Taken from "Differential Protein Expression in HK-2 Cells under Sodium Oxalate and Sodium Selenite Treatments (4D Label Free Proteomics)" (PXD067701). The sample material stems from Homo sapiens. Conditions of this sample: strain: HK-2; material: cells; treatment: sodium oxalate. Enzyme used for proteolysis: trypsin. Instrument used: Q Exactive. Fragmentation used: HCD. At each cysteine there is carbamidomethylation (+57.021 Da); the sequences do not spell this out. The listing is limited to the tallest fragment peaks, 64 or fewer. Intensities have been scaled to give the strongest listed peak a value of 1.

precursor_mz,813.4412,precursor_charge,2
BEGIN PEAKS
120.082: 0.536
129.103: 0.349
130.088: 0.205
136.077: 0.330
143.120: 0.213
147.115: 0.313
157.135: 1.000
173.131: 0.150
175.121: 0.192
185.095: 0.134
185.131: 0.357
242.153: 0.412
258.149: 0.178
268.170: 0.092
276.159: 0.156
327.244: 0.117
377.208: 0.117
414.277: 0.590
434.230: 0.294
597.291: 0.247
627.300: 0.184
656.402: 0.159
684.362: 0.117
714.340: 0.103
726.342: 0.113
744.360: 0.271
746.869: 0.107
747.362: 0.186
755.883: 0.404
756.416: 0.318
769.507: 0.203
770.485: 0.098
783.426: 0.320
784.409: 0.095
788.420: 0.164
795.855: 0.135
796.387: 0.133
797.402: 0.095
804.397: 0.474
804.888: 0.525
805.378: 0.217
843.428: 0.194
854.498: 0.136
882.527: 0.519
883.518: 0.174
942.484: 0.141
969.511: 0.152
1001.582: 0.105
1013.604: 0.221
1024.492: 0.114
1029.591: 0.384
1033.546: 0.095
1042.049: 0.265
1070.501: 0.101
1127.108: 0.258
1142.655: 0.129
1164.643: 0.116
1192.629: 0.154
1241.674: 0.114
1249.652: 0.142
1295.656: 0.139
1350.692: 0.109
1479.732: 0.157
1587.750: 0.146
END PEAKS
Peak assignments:
- 120.08: imm. F
- 129.10: y1-H2O
- 130.09: y1-NH3
- 136.08: imm. Y
- 147.12: y1
- 258.15: y2-H2O
- 276.16: y2
- 377.21: y3
- 434.23: y4
- 597.29: y5
- 684.36: b6
- 726.34: y6-H2O
- 744.36: y6
- 783.43: b7
- 843.43: y7
- 942.48: y8
- 1001.58: a9
- 1029.59: b9
- 1164.64: a10
- 1192.63: b10
- 1249.65: b11
- 1350.69: b12
- 1479.73: b13
Likeliest peptide: DRDLLAVVFYGTEK, 99%
Mods: none | Error: +13.4 ppm | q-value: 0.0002 | Protein match: X-ray repair cross-complementing protein 6 (XRCC6, P12956) | Residues: 79-92 | Protein's organism: Homo sapiens | Peptide ends: one end was not made by the enzyme